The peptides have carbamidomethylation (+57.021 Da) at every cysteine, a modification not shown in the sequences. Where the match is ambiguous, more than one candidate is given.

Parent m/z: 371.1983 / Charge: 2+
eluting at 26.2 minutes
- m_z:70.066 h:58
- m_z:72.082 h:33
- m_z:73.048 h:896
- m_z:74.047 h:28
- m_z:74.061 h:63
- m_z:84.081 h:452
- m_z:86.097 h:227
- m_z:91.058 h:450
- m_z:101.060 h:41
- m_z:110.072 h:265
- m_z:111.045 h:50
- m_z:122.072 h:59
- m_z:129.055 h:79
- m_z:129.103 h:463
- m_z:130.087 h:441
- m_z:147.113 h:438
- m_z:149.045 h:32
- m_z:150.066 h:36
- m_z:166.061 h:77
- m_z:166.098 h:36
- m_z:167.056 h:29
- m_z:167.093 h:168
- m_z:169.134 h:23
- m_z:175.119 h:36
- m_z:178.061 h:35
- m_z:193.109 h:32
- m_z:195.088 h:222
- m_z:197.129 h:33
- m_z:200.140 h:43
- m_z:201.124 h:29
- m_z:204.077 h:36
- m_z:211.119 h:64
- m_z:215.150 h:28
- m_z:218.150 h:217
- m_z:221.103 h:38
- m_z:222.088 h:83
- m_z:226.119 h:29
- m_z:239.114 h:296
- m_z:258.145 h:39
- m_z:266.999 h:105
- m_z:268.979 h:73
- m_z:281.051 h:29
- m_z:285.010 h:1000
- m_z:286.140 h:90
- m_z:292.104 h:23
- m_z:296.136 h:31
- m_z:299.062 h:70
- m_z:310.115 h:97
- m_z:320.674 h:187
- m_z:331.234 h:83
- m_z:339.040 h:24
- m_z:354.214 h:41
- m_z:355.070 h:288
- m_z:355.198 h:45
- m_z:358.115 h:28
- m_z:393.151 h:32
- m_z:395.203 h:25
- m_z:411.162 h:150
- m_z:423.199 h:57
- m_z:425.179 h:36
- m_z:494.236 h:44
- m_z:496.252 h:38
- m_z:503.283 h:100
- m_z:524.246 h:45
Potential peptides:
1) THGDIAK (prob. 99%)
Molecular formula: C31H52N10O11 | Calculated mass: 740.3817 Da | Precursor error: +0.5 ppm | Intensity explained: 47% | Bonds covered: 6 of 6 | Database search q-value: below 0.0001 | Organism: Staphylococcus aureus | Neutral mass: 740.382 Da | Order not shown by the fragments: none
Peak labels:
74.061: a1
84.081: imm K-NH3
86.097: imm L/I
110.072: imm H
129.103: y1-H2O
130.087: y1-NH3
147.113: y1
200.140: y2-H2O
201.124: y2-NH3
211.119: a2
218.150: y2
221.103: b2-H2O
239.114: b2
286.140: internal-GDI
296.136: b3
310.115: internal-HGD
320.674: y6(2+)
331.234: y3
393.151: b4-H2O
411.162: b4
423.199: internal-HGDI
496.252: a5
503.283: y5
524.246: b5

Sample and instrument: The sample was sourced from Staphylococcus aureus. The protease here was trypsin. Run on Q Exactive HF.